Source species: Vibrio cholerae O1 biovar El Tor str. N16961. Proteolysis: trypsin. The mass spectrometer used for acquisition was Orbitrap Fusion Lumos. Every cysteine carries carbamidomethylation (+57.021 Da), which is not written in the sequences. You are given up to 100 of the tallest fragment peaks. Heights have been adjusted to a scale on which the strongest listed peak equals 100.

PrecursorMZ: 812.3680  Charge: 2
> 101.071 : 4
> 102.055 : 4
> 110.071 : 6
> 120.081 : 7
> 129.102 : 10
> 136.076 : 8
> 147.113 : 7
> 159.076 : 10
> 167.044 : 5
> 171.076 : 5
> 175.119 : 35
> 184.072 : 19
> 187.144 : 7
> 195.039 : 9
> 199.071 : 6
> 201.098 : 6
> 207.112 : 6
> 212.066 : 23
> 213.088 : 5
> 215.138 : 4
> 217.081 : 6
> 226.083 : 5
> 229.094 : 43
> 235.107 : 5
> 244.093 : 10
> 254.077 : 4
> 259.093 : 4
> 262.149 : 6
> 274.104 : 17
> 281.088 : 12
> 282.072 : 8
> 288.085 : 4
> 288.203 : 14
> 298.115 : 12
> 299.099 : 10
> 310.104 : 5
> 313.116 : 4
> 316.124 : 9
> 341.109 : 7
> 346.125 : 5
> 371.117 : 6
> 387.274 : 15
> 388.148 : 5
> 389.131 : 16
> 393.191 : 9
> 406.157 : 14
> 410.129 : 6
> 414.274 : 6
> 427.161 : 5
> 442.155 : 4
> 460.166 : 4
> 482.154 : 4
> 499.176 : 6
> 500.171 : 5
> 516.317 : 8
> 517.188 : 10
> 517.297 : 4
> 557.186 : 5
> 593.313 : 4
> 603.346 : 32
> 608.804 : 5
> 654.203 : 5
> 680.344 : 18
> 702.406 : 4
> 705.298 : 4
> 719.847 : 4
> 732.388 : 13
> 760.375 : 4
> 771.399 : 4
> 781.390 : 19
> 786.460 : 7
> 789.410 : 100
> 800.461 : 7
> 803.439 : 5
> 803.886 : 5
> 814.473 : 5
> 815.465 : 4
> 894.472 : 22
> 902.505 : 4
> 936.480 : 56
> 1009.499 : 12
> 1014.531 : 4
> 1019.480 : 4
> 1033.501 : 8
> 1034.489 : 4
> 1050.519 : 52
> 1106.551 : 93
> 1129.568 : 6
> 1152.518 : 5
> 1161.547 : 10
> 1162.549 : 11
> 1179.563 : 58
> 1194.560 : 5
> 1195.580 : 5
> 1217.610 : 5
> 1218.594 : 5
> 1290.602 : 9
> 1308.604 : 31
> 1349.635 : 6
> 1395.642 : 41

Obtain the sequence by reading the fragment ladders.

The precursor ion (m/z 812.3680, charge 2+) has a neutral mass of 1622.721 Da.

y ladder from the C-terminus, baseline water + proton = 19.018:
y1 175.119: +156.101 = R
y2 288.203: +113.084 = L/I
y3 387.274: +99.071 = V
y4 516.317: +129.043 = E
y5 603.346: +87.029 = S
y6 732.388: +129.042 = E
y7 789.410: +57.022 = G
y8 936.480: +147.070 = F
y9 1050.519: +114.039 = N
y10 1179.563: +129.044 = E
y11 1308.604: +129.041 = E
y12 1395.642: +87.038 = S
From the last y ion to the whole peptide (MH+): 228.09 = a gap that may be M + P, or N + N (this step gives no order)

b series, N-terminal end first, starting from the mass of a proton (1.007):
b2 229.094: +228.087 = a gap that may be M + P, or N + N (this step gives no order)
b3 316.124: +87.030 = S

From these steps alone: <228.087>SEENFGESEVLR. Each L may be isoleucine.

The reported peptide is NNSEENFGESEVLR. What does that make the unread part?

NN accounts for the 228.087 gap (calc. 228.086).
Total: 1622.717 Da calculated, 1622.721 Da from the precursor.

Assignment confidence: high
Annotated peaks: imm. E (102.055) | imm. F (120.081) | y1 (175.119) | internal-SE-H2O (199.071) | a2 (201.098) | b2-NH3 (212.066) | internal-SE (217.081) | internal-EN-H2O (226.083) | b2 (229.094) | internal-EN (244.093) | internal-EE (259.093) | internal-GES (274.104) | y2 (288.203) | b3-H2O (298.115) | b3-NH3 (299.099) | b3 (316.124) | internal-SEE (346.125) | y3 (387.274) | b4-H2O (427.161) | internal-NSEE (460.166) | y4 (516.317) | b5-NH3 (557.186) | y5 (603.346) | y6 (732.388) | y7-H2O (771.399) | y7 (789.410) | y8 (936.480) | y9-NH3 (1033.501) | y9 (1050.519) | y10-H2O (1161.547) | y10-NH3 (1162.549) | y10 (1179.563) | y11-H2O (1290.602) | y11 (1308.604) | y12 (1395.642)